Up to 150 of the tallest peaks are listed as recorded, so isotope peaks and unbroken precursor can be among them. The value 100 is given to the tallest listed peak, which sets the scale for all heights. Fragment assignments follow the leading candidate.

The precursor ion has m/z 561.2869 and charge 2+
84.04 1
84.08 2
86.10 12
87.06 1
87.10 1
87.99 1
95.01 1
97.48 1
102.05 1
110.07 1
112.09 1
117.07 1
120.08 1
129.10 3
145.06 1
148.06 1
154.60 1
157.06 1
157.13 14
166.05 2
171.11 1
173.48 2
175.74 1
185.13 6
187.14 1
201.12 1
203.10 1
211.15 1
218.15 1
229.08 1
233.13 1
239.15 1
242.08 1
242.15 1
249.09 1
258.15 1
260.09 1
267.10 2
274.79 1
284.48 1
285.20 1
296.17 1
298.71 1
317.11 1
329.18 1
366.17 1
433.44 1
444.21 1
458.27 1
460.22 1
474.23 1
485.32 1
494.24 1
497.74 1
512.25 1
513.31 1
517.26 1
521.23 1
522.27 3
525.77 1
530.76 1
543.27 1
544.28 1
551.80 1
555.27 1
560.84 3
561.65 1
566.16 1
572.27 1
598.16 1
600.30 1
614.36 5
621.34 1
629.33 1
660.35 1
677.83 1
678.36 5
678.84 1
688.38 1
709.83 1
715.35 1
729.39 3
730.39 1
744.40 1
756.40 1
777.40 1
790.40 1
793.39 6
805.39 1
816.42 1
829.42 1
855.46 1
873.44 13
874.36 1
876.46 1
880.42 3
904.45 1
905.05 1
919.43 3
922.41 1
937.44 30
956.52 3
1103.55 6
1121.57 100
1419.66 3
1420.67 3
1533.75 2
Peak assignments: 166.05 y1, 267.10 y2, 366.17 y3, 522.27 y4, 621.34 y5, 678.36 y6, 793.39 y7, 880.42 y8, 937.44 y9, 185.13 b2, 242.15 b3, 329.18 b4, 444.21 b5, 600.30 b7, 756.40 b8, 956.52 b10, 102.05 y1-CH4SO, 203.10 y2-CH4SO, 249.09 y2-H2O, 458.27 y4-CH4SO, 614.36 y6-CH4SO, 660.35 y6-H2O, 729.39 y7-CH4SO, 816.42 y8-CH4SO, 873.44 y9-CH4SO, 919.43 y9-H2O, 460.22 y9-H2O^2+, 517.26 y10-NH3^2+, 157.13 a2, 1121.57 parent, 242.08 internal GSD-H2O, 258.15 internal LGS, 260.09 internal GSD, 317.11 internal GSDG, 86.10 immonium L/I, 112.09 immonium R-NH3, 87.10 immonium L/I iso1, 730.39 y7-CH4SO iso1
Ranking:
1) ALGSDGVRVTM[Oxidation] (99%)
Error: +4.1 ppm
Matched intensity: 80%
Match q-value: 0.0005
Species: Homo sapiens
Order not fixed by the main ion series: A1-L2

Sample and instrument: Taxonomy: Homo sapiens. Sample details: run type: fraction series; strain: SK-N-MC expressing HLA-A*02:01; material: cells; health: Ewing sarcoma; treatment: untreated; extract: HLA class I peptides (bb7.2 immunoprecipitation); fraction: 8. Keep in mind that nobody digested this sample with a protease before measuring it. Source instrument: Orbitrap Fusion.